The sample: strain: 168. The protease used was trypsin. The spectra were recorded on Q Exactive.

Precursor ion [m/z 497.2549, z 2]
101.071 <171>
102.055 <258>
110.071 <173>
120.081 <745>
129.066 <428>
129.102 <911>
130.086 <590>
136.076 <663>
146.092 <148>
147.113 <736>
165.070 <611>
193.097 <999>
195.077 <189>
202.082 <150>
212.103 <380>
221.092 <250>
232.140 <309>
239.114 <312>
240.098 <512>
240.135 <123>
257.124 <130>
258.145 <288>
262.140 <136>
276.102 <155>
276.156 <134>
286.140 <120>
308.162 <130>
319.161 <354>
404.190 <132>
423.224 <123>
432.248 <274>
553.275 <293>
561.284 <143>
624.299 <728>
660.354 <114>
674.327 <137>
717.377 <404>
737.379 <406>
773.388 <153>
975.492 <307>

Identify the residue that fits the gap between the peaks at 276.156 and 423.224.
Peak-to-peak difference 147.068; matches phenylalanine (F), residue mass 147.068.

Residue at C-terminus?
K = lysine.

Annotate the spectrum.
y1 at 147.113, y2 at 276.156, y3 at 423.224, y5 at 624.299, y6 at 737.379, b2 at 257.124, y1-H2O at 129.102, y1-NH3 at 130.086, y2-H2O at 258.145, b2-H2O at 239.114, b2-NH3 at 240.098, b5-H2O at 553.275, a1 at 101.071, Imm-E at 102.055, Imm-F at 120.081

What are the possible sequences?
QQISNFEK
How sure: almost certain
Close rivals: none close

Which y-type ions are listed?
y1, y2, y3, y5 and y6.

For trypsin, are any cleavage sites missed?
No, none.

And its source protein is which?
DNA repair protein RecN (recN, P17894), residues 218 to 225.

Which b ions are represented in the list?
b2.